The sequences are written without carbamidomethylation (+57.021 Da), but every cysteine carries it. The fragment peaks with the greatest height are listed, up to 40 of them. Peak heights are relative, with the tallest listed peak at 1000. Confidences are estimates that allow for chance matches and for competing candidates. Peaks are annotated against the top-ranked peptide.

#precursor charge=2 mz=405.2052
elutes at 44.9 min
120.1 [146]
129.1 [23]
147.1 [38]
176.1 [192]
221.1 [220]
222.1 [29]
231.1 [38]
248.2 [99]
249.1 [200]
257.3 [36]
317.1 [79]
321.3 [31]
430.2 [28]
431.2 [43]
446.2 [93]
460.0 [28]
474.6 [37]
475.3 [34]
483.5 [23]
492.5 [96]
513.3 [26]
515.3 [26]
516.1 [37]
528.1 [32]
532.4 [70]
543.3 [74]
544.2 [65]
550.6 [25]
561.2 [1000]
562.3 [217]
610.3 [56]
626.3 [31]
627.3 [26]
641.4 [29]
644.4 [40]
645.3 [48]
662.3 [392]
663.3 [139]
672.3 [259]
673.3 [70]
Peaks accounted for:
  147.1 y1+
  317.1 y3+
  446.2 y4+
  561.2 y5+
  662.3 y6+
  249.1 b2+
  663.3 b6+
  129.1 y1-H2O+
  543.3 y5-H2O+
  644.4 y6-H2O+
  231.1 b2-H2O+
  221.1 a2+
  562.3 y5+ 13C
Assignment: FTDEGIK
Assignment confidence: 0.99
Other possibilities: none close
Modifications: none
Chemical formula: C36H56N8O13
Precursor error: -1.0 ppm
Share of listed intensity explained: 61%
Cleavages seen: 5 of 6
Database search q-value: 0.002
Protein match: Lon protease 2 (lon2, Q6MGP8)
Organism: Bdellovibrio bacteriovorus

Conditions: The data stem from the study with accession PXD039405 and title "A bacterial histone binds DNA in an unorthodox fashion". Protein digestion was performed with trypsin. Fragmentation | CID. Fragments were measured at unit resolution, so match them within 0.5 m/z.